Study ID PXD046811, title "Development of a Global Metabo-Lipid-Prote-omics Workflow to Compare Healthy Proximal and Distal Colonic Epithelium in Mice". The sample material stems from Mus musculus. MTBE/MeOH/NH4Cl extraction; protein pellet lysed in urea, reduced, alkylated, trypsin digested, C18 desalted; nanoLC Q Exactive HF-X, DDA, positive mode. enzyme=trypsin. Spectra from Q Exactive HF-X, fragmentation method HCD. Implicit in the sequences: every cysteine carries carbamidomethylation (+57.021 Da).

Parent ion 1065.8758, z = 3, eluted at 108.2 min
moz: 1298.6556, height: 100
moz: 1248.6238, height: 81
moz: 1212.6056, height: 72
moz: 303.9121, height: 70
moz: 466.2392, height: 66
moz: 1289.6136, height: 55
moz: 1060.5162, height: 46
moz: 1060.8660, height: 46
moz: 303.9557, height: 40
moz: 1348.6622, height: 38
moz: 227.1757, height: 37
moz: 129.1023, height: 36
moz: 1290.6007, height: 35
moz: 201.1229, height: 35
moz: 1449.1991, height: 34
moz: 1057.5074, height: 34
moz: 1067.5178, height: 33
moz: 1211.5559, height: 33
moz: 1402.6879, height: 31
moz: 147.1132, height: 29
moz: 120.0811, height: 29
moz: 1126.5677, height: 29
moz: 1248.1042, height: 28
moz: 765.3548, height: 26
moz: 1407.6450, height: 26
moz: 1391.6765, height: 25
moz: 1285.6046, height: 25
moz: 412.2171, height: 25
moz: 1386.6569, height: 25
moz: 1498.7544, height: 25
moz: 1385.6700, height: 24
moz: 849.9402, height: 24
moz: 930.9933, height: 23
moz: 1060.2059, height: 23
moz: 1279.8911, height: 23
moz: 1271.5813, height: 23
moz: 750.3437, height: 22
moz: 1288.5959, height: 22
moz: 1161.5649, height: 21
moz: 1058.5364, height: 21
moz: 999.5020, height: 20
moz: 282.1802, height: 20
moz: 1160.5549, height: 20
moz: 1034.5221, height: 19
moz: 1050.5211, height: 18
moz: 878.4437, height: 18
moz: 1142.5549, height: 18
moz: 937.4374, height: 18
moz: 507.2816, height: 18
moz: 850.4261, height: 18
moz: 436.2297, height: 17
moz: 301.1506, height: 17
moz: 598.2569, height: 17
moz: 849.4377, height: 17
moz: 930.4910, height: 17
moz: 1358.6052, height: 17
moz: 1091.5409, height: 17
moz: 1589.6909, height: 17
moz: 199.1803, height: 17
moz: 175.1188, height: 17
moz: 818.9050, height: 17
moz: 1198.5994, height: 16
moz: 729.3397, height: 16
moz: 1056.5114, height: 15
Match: LSVNSVTAGDYSRPLHISTFINELDSGFR
Reliability: probable
Alternatives: none
PTMs: none | Intensity explained: 34% | Backbone bonds with an ion: 12 of 28 | Stretches of unproven order: L1-S2, V3-N4, S5-T7, G9-D10, Y11-H16, T19-F20, N22-D25, S26-F28
Marked peaks:
F immonium: 120.0811
y1: 175.1188
b2: 201.1229
b3-H2O: 282.1802
SVN internal: 301.1506
y4: 466.2392
b16(2+): 849.4377
b16(2+) 13C: 849.9402
y8: 937.4374
y9: 1050.5211
precursor-NH3(3+): 1060.2059
y19(2+): 1126.5677
y21(2+): 1212.6056
y22(2+): 1248.1042
y23-H2O(2+): 1289.6136
y11: 1298.6556
y12: 1385.6700
y25(2+): 1391.6765
y13: 1498.7544